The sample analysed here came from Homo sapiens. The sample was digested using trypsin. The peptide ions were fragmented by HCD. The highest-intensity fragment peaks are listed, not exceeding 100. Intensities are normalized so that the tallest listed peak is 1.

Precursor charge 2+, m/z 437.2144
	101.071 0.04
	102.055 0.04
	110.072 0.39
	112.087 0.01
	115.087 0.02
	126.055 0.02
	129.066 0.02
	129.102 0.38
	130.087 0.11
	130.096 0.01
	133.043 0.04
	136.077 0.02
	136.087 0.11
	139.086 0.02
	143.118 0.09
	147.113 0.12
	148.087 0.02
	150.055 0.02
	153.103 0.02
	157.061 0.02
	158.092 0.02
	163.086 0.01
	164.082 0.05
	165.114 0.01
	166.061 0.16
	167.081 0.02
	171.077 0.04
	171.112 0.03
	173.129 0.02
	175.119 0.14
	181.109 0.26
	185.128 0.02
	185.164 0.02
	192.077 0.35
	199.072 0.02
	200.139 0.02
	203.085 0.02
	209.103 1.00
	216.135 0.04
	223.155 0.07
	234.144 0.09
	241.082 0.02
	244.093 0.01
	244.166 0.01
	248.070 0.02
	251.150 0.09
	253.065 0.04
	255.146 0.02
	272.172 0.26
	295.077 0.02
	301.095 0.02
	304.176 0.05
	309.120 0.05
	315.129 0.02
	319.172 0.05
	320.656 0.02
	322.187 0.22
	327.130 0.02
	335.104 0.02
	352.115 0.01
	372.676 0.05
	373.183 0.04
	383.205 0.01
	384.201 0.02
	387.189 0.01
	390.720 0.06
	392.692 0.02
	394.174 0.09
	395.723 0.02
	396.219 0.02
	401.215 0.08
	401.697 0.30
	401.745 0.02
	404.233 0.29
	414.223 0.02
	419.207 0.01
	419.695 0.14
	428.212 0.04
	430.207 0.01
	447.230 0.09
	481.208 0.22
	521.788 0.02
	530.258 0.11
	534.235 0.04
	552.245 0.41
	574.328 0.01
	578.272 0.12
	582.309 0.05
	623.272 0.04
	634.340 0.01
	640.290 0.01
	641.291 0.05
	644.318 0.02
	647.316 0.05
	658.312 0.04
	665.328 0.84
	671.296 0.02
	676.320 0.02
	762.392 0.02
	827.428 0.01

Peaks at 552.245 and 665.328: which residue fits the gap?
The peaks are 113.083 apart, matching leucine or isoleucine (L/I) with residue mass 113.084.

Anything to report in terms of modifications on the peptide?
Modified: yes (carbamidomethylation on C6).

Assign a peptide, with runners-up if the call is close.
AHLASC(+57.02)SK
Match confidence: 0.99

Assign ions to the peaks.
147.11 is y1 | 234.14 is y2 | 394.17 is y3 | 481.21 is y4 | 552.25 is y5 | 665.33 is y6 | 401.70 is y7 2+ | 209.10 is b2 | 322.19 is b3 | 640.29 is b6 | 129.10 is y1-H2O | 130.09 is y1-NH3 | 216.14 is y2-H2O | 534.24 is y5-H2O | 647.32 is y6-H2O | 392.69 is y7-H2O 2+ | 304.18 is b3-H2O | 181.11 is a2 | 428.21 is precursor-H2O 2+ | 185.13 is int. LA | 223.16 is int. HL-CO | 248.07 is int. SC(+57.02) | 251.15 is int. HL | 335.10 is int. SC(+57.02)S | 110.07 is imm H | 133.04 is imm C(cam)

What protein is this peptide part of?
Zinc finger protein 512B (ZNF512B, Q96KM6), residues 769 to 776.

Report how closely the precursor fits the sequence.
Calculation gives m/z 437.2160, hence an error of -3.6 ppm.

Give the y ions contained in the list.
y1, y2, y3, y4, y5, y6 and y7.

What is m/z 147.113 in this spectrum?
m/z 147.113 is assigned as y1, that is, the last residue (K), charge 1+.